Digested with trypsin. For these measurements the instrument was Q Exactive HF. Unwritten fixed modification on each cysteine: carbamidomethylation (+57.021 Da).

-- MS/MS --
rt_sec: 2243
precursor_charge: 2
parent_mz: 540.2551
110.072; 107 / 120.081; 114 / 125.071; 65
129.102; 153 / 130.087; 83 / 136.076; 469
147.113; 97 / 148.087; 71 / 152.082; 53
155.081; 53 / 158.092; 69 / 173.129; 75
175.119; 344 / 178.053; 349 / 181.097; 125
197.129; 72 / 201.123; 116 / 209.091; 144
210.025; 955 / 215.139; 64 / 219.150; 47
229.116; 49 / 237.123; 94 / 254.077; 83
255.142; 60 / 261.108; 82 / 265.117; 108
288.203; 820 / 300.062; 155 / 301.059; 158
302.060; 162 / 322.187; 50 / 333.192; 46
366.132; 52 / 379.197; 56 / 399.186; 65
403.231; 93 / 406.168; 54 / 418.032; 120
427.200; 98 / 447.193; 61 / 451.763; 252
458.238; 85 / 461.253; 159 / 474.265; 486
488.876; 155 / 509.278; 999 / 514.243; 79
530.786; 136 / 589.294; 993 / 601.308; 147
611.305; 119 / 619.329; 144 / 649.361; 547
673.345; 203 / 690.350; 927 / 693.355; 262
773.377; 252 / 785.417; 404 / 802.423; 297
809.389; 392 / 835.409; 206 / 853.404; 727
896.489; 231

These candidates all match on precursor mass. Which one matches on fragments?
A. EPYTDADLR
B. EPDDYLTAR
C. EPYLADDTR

It is A, EPYTDADLR. Looking at matched b and y ions, we get 8 for A, 3 for B and 4 for C.

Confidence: 0.99
Fragment annotation:
immonium Y	136.076
y1-17	158.092
y1	175.119
b2-18	209.091
y2	288.203
y3	403.231
y7^2	427.200
y4	474.265
y5	589.294
y6	690.350
y7-18	835.409
y7	853.404